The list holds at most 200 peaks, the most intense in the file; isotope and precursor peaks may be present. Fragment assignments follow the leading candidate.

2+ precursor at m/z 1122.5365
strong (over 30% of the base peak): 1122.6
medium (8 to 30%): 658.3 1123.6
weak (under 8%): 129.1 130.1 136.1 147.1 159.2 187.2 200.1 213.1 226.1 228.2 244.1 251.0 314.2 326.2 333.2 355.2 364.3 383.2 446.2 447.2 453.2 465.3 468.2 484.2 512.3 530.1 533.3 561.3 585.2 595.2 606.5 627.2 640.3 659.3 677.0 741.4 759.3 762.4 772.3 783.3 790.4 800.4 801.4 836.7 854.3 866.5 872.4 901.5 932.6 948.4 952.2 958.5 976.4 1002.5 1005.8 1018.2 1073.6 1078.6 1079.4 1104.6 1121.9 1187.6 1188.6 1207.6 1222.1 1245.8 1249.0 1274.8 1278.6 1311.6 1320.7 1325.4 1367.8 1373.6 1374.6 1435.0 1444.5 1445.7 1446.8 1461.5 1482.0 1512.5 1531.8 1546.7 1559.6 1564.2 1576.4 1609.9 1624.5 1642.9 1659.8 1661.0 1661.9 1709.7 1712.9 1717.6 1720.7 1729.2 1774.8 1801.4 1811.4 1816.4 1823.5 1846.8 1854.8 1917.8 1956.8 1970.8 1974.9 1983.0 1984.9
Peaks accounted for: y(1) at 147.1 | y(2) at 333.2 | y(3) at 446.2 | y(7) at 901.5 | y(8) at 1002.5 | y(10) at 1187.6 | y(11) at 1373.6 | y(14) at 1659.8 | b(2) at 228.2 | b(6) at 585.2 | b(14) at 1444.5 | y(1)-H2O at 129.1 | b(5)-NH3 at 453.2 | b(9)-NH3 at 854.3 | a(2) at 200.1 | a(8) at 772.3 | imm(W) at 159.2 | y(3) iso1 at 447.2 | y(10) iso1 at 1188.6 | y(11) iso1 at 1374.6
Leading candidate: NLGNADNTAWANTTPQELWK, probability 99%
Formula: C98H146N28O33
Intensity explained: 14%
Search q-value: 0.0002
Residues the ladder does not order: N1-L2, G3-D6, N7-A9, A11-N12, P15-E17

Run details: The sample analysed here came from Xenopus laevis. Sample details: material: egg extract; extract: biotinylated H3.3 N-terminal tail peptide pull-down, streptavidin beads. Proteolytic enzyme: trypsin. Recorded with HCD fragmentation (instrument: Orbitrap Fusion). MS2 resolution: low (0.5 m/z tolerance).